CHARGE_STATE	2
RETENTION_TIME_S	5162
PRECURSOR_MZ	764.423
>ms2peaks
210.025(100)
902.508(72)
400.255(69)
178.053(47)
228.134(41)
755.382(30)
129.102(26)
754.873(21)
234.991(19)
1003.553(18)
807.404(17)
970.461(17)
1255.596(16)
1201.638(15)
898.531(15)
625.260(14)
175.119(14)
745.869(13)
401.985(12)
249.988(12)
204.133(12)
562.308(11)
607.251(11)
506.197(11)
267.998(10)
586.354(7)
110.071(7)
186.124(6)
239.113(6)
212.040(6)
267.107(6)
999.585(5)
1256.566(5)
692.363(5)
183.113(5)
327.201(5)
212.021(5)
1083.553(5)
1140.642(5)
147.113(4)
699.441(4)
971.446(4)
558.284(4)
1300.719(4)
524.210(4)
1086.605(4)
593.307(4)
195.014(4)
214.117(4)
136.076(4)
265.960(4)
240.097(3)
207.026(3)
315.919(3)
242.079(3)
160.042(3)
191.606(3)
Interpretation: LNVDSTGAAISVPVGK
Assignment confidence: near certain, 99%
Formula: C66H114N18O23 | Theoretical neutral mass: 1526.8304 Da | Intensity explained: 28% | Bond coverage: 10 of 15 | From protein: ATP synthase subunit beta (atpD, Q9HT20) | Cleavage: one end was not made by the enzyme | Order taken from the database: L1-N2, G7-A9, S11-V12, P13-V14
Peaks accounted for:
y1: 147.113
y2: 204.133
y4: 400.255
y6: 586.354
y7: 699.441
y10: 898.531
y11: 999.585
y12: 1086.605
y13: 1201.638
y14: 1300.719
b2: 228.134
b3: 327.201
y1-H2O: 129.102
y2-H2O: 186.124

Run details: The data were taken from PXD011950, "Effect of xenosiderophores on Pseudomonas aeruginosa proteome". Species: Pseudomonas aeruginosa PAO1. Cells lysed by sonication; protein precipitated with ammonium acetate in methanol, reduced, alkylated and digested with trypsin; nanoLC-MS/MS on an EASY-nLC 1000 with a Q Exactive Plus, label-free shotgun proteomics. Conditions of this sample: strain: PAO1; material: cell lysate; medium: iron-starvation medium. The protein sample was treated with trypsin for digestion.